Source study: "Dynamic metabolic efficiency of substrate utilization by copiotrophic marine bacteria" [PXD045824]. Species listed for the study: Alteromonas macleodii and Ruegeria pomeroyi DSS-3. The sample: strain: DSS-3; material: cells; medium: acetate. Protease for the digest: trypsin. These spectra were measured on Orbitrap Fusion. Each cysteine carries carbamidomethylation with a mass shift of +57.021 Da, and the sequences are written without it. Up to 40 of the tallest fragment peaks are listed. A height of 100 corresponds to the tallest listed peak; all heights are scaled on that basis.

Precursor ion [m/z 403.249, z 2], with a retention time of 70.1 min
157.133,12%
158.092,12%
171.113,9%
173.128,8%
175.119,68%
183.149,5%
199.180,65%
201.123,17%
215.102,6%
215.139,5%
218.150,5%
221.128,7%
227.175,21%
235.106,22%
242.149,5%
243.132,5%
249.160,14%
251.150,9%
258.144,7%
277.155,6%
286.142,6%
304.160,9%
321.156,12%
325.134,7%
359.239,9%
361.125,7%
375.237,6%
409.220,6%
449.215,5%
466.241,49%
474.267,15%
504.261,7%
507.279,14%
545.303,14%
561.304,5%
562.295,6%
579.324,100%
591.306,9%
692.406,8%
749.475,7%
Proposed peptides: {"LIIGAYR": "99%"}
Chemical formula: C38H64N10O9
Share of listed intensity explained: 63%
Backbone bonds with an ion: 5 of 6
Taxon: Ruegeria pomeroyi
Order not fixed by the main ion series: A5-Y6
Assigned peaks: 158.09 -> y(1)-NH3+; 171.11 -> IG internal; 175.12 -> y(1)+; 199.18 -> a(2)+; 227.18 -> b(2)+; 235.11 -> AY internal; 242.15 -> IGA internal; 321.16 -> y(2)-NH3+; 409.22 -> y(3)+; 449.22 -> y(4)-NH3+; 466.24 -> y(4)+; 562.30 -> y(5)-NH3+; 579.32 -> y(5)+; 692.41 -> y(6)+